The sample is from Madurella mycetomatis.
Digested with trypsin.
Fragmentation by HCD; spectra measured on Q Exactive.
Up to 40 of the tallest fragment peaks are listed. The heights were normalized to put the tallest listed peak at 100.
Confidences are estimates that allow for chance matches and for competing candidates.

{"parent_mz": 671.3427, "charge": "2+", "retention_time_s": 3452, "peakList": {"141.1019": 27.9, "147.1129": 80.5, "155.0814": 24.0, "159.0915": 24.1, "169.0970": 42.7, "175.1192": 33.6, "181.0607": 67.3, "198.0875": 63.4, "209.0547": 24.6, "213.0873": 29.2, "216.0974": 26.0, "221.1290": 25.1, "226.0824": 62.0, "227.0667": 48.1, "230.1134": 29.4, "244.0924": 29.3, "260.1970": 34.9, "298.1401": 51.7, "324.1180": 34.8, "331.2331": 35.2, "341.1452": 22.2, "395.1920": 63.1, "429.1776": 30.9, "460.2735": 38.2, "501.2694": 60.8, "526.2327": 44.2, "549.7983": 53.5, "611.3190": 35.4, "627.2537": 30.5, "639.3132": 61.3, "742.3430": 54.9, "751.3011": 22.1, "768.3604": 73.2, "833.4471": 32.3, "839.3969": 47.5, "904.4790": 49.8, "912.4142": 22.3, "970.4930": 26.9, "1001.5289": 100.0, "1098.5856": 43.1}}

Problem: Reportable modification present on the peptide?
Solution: No reportable modification.

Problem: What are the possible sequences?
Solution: QDPPAEMLEALK
Est. probability: 0.99

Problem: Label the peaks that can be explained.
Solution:
  147.1129 y1
  260.1970 y2
  331.2331 y3
  460.2735 y4
  833.4471 y7
  904.4790 y8
  1001.5289 y9
  501.2694 y9++
  1098.5856 y10
  549.7983 y10++
  244.0924 b2
  341.1452 b3
  226.0824 b2-H2O
  227.0667 b2-NH3
  324.1180 b3-NH3
  751.3011 b7-H2O
  216.0974 a2
  141.1019 internal PA-CO
  169.0970 internal PA
  213.0873 internal DP
  298.1401 internal PAE
  395.1920 internal PPAE
  429.1776 internal PAEM
  526.2327 internal PPAEM
  639.3132 internal PPAEML

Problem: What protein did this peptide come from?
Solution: UDP-glucose 4-epimerase (MMYC01_205873, A0A175W562), residues 357 to 368.

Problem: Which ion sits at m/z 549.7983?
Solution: m/z 549.7983 is identified as y10++, representing the last 10 residues (PPAEMLEALK), charge 2+.

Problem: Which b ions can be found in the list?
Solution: b2 and b3.